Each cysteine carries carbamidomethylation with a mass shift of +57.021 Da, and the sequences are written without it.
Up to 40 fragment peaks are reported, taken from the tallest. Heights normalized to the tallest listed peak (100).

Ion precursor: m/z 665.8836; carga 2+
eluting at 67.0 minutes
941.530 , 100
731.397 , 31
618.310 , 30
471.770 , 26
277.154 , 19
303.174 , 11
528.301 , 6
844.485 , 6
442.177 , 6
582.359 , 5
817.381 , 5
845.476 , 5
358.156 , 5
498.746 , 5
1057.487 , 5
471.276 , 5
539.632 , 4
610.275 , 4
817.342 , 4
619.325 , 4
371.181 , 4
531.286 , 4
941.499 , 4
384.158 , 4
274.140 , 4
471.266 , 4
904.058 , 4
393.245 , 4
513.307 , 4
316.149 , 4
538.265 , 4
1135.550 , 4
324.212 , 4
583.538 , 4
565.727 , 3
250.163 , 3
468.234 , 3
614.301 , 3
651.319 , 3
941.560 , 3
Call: YLIPIISIN(+0.98)GAR
Chance of being right: 98%
Mods: deamidation on N9 | Chemical formula: C62H103N15O17 | Calculated monoisotopic mass: 1329.7656 Da | Error: -9.8 ppm | Explained intensity: 60% | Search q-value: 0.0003 | Order not shown by the fragments: Y1-L2, I8-N9, G10-R12
Identified fragments:
* 277.154 = b2
* 303.174 = y3
* 316.149 = int. SIN(+0.98)
* 471.276 = y9²⁺
* 531.286 = y5
* 582.359 = b5-H2O
* 618.310 = y6
* 731.397 = y7
* 844.485 = y8
* 941.530 = y9

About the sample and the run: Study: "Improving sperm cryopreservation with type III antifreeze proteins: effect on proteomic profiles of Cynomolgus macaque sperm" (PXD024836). Sample conditions: organism: Macaca fascicularis; material: sperm. Proteins were cut into peptides with trypsin. Spectrometer: timsTOF Pro.